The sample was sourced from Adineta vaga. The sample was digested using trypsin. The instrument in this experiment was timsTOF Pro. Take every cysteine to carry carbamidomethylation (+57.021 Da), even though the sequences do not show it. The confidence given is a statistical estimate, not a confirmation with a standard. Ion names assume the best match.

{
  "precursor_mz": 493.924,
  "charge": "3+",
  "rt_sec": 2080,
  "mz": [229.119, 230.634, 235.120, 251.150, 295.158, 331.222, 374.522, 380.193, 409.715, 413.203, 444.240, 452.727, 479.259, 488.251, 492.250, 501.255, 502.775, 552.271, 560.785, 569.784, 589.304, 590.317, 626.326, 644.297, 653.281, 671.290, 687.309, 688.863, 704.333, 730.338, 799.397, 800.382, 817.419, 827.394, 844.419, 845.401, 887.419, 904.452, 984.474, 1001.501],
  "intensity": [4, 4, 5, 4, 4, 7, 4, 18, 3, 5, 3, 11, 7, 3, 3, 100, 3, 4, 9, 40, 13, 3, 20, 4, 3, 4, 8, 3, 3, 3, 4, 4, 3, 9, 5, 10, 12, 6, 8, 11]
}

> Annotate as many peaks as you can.
501.255 = y8^2; 569.784 = y9^2; 626.326 = y10^2; 380.193 = y9^3; 589.304 = y4; 887.419 = y7-17; 452.727 = y7^2; 1001.501 = y8; 560.785 = y9-18^2; 687.309 = y5-17; 984.474 = y8-17; 479.259 = b4; 331.222 = y2; 904.452 = y7; 413.203 = PSID internal; 235.120 = HP internal; 251.150 = LH internal; 295.158 = y4^2; 229.119 = b2; 800.382 = y6-17; 799.397 = y6-18; 230.634 = y3^2; 671.290 = PSIDEE internal; 492.250 = y8-18^2; 488.251 = prec-17^3; 817.419 = y6; 704.333 = y5

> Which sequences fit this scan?
DLLHPSIDEERR
Estimated confidence: firm